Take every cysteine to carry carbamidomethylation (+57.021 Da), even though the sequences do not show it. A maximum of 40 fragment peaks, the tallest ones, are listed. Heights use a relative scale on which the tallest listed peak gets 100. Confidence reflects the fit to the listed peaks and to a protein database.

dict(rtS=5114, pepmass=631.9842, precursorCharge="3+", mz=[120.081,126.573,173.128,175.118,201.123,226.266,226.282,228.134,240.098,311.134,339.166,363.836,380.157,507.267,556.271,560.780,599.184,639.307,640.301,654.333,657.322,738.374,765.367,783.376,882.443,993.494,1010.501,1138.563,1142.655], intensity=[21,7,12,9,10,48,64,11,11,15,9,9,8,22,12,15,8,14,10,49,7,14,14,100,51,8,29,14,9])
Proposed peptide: EAQNLTVQQVEFFNAR (0.99)
Mods: none
Elemental formula: C83H128N24O27
Calculated mass: 1892.9381 Da
Matched intensity: 69%
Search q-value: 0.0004
Protein: DNA-directed RNA polymerase subunit beta'' (rpoC2, Q7PCJ6)
Neutral mass: 1892.931 Da
Order taken from the database: E1-L5, F13-A15
Ions assigned: 783.376 y6, 882.443 y7, 654.333 y5, 1010.501 y8, 507.267 y4, 120.081 imm F, 311.134 b3-H2O, 560.780 y9-H2O++, 1138.563 y9, 738.374 b7-H2O, 639.307 b6-H2O, 765.367 y6-H2O, 556.271 b5, 173.128 TV-CO internal, 228.134 NL internal, 201.123 TV internal, 175.118 y1, 657.322 b6

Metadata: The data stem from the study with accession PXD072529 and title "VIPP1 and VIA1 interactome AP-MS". The study covers Synechocystis sp. PCC 6803 and Chlamydomonas reinhardtii. The sample: extract: co-immunoprecipitation eluate, in-gel trypsin digest. Digest: trypsin. Fragmentation mode: HCD.